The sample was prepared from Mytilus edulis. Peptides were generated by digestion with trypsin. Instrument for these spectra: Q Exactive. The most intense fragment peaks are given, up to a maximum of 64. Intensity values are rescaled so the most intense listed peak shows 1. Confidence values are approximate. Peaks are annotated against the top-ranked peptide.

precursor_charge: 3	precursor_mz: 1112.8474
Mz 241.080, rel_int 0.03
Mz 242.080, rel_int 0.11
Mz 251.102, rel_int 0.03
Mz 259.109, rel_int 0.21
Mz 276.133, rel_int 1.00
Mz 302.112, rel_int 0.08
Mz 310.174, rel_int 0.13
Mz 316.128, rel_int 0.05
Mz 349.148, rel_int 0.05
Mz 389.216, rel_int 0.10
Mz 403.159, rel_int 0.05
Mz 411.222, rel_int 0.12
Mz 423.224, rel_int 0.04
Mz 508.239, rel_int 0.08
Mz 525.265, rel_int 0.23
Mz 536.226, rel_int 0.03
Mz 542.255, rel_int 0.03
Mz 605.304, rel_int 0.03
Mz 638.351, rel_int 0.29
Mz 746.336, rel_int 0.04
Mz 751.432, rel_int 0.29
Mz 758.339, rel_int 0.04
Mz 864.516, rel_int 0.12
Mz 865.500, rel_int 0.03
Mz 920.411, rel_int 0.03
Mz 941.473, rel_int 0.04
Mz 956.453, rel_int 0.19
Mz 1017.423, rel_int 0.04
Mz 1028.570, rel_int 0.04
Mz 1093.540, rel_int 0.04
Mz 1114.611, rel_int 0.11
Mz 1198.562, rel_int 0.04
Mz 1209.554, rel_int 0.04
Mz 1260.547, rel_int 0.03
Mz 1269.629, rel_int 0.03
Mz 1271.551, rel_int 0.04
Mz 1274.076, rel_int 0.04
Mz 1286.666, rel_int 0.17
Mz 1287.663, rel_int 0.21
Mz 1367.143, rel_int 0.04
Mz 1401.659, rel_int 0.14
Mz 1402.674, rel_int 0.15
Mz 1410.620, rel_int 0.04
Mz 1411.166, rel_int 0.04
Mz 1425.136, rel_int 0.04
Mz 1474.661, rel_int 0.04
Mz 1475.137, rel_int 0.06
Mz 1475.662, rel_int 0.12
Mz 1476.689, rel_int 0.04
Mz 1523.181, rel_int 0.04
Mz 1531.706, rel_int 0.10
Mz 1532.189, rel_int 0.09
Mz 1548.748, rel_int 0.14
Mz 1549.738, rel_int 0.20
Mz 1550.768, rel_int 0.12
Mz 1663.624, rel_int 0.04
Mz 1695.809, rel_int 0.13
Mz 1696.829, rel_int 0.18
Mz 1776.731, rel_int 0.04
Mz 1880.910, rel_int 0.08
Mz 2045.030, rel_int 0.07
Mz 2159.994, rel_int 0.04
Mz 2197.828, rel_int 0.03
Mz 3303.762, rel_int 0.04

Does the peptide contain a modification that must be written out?
Modifications to report: none.

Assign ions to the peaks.
- y2 +YK, 310.174
- y3 +T, 411.222
- y4 +N, 525.265
- y5 +L, 638.351
- y6 +I, 751.432
- y7 +I, 864.516
- y9 +SY, 1114.611
- y11 +GD, 1286.666
- y13 +FD, 1548.748
- y14 +F, 1695.809
- y24++, 1474.661
- b2 +FQ, 276.133
- b3 +I, 389.216
- b7, 920.411
- y4-NH3, 508.239
- y11-NH3, 1269.629
- b2-NH3, 259.109
- b16-NH3++, 1017.423
- SY internal, 251.102
- DW internal, 302.112
- WE internal, 316.128
- TDW internal, 403.159
- y11 iso1, 1287.663
- y13 iso1, 1549.738

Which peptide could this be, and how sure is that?
FQITDWEEEDYGKFFDGDSYIILNTYK
Est. probability: 0.99

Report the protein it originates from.
Actin-modulator (MEDL_13851, A0A8S3QXW2), residues 56 to 82.